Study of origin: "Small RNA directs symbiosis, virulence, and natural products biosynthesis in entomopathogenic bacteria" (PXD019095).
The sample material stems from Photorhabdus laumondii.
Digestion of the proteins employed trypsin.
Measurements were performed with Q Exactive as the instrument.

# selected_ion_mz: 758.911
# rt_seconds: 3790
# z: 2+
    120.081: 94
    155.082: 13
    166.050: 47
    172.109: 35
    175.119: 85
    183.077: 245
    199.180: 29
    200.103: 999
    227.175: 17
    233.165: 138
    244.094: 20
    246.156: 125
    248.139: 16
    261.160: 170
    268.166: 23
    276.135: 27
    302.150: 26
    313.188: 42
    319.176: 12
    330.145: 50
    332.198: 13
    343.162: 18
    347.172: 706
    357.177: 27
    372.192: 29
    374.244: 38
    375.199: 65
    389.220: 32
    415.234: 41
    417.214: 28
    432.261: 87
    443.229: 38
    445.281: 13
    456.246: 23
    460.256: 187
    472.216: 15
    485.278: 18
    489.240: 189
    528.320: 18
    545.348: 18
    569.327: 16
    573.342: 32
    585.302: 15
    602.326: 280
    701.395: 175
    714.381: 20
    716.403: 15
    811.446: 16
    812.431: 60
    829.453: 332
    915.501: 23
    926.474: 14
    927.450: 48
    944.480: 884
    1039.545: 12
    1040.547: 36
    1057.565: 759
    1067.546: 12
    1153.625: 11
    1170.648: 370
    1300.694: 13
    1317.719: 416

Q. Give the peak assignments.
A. 175.119 is y1; 246.156 is y2; 375.199 is y3; 489.240 is y4; 602.326 is y5; 701.395 is y6; 829.453 is y7; 415.234 is y7++; 944.480 is y8; 1057.565 is y9; 1170.648 is y10; 1317.719 is y11; 200.103 is b2; 347.172 is b3; 460.256 is b4; 573.342 is b5; 915.501 is b8; 472.216 is y4-NH3; 585.302 is y5-NH3; 811.446 is y7-H2O; 812.431 is y7-NH3; 926.474 is y8-H2O; 927.450 is y8-NH3; 1039.545 is y9-H2O; 1040.547 is y9-NH3; 1153.625 is y10-NH3; 1300.694 is y11-NH3; 714.381 is y12-H2O++; 183.077 is b2-NH3; 330.145 is b3-NH3; 443.229 is b4-NH3; 172.109 is a2; 319.176 is a3; 432.261 is a4; 545.348 is a5; 199.180 is internal LI-CO; 227.175 is internal LI; 233.165 is internal FL-CO; 244.094 is internal DQ; 248.139 is internal QF-CO; 261.160 is internal FL; 276.135 is internal QF; 343.162 is internal DQV; 357.177 is internal IDQ; 374.244 is internal FLI; 389.220 is internal QFL; 456.246 is internal IDQV; 120.081 is immonium F

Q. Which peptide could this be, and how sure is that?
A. AQFLIDQVLNEAR
Probability correct: 99%
Also possible: n/a

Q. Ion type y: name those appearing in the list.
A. y1, y2, y3, y4, y5, y6, y7, y8, y9, y10 and y11.

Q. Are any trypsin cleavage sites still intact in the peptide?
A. No.

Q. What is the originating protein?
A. Pyruvate dehydrogenase E1 component (aceE, A0A6L9JKQ6), residues 33 to 45.